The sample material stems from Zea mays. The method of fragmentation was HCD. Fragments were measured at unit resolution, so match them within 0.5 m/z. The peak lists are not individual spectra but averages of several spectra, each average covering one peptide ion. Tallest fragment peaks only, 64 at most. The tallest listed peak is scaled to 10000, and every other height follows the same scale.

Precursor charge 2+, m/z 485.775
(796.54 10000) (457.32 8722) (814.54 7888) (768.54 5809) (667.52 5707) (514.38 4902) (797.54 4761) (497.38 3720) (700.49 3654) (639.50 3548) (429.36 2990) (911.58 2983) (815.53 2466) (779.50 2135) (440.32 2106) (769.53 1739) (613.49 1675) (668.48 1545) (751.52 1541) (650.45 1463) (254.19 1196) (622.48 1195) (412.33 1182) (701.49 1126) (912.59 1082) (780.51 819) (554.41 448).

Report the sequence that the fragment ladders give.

The precursor, m/z 485.775 with charge state 2+, has neutral mass 969.535 Da.

y ions, from the C-terminus, starting at water plus a proton (19.018):
y? 514.38: +495.36 = an unresolved gap
y? 613.49: +99.11 = V
y? 700.49: +87.00 = S
y? 814.54: +114.05 = N
Step from the last y ion to MH+: 156.00 = R

From the N-terminus, the b series, with one proton (1.007) as its origin:
b? 457.32: +456.31 = an unresolved gap
b? 554.41: +97.09 = P
b? 667.52: +113.11 = L/I
b? 796.54: +129.02 = E
Between the last b ion and the whole peptide (MH+ - H2O): 155.99 = R

The matched sequence, RNSVPLER, has a theoretical mass of 969.536 Da. The masses do not tell L from I, so that choice is not read from the ladders.

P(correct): 99%
Ions assigned: 514.38 y4 | 613.49 y5 | 700.49 y6 | 814.54 y7 | 457.32 b4 | 554.41 b5 | 667.52 b6 | 796.54 b7 | 497.38 y4-NH3 | 254.19 b2-NH3 | 440.32 b4-NH3 | 650.45 b6-NH3 | 779.50 b7-NH3 | 429.36 a4 | 668.48 b6 M+1 | 701.49 y6 M+1 | 780.51 b7-NH3 M+1 | 797.54 b7 M+1 | 815.53 y7 M+1